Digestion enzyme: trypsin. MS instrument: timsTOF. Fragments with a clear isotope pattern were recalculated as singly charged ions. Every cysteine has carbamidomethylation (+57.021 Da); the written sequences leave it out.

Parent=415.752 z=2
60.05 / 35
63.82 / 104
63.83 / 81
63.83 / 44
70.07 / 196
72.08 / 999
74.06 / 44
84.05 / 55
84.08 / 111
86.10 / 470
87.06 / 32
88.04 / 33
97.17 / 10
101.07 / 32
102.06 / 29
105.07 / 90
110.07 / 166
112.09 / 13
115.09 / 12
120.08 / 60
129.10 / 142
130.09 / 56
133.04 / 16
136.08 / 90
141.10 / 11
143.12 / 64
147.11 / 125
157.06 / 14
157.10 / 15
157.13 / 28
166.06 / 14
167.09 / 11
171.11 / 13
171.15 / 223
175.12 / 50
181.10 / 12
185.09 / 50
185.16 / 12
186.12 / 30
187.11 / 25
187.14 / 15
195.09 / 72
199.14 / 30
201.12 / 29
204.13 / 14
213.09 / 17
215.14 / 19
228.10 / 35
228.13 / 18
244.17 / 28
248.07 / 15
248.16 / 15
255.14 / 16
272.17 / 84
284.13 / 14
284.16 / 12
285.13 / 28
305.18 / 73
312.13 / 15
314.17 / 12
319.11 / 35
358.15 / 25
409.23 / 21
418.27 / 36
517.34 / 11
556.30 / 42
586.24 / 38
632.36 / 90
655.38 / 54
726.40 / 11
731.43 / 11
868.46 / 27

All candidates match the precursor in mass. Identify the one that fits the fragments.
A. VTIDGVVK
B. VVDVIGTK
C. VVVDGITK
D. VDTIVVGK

Option B. In terms of matched b and y ions, the counts are 3 for A, 9 for B, 6 for C and 3 for D.

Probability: 99%
Explained peaks: Imm-V 72.08, Imm-T 74.06, Imm-K-NH3 84.08, Imm-L/I 86.10, Imm-D 88.04, y(1)-H2O+ 129.10, y(1)-NH3+ 130.09, int IG-CO 143.12, y(1)+ 147.11, int IG 171.11, a(2)+ 171.15, b(2)+ 199.14, y(4)-NH3++ 201.12, y(2)+ 248.16, y(3)+ 305.18, b(3)+ 314.17, y(4)+ 418.27, y(5)+ 517.34, y(6)+ 632.36, y(7)+ 731.43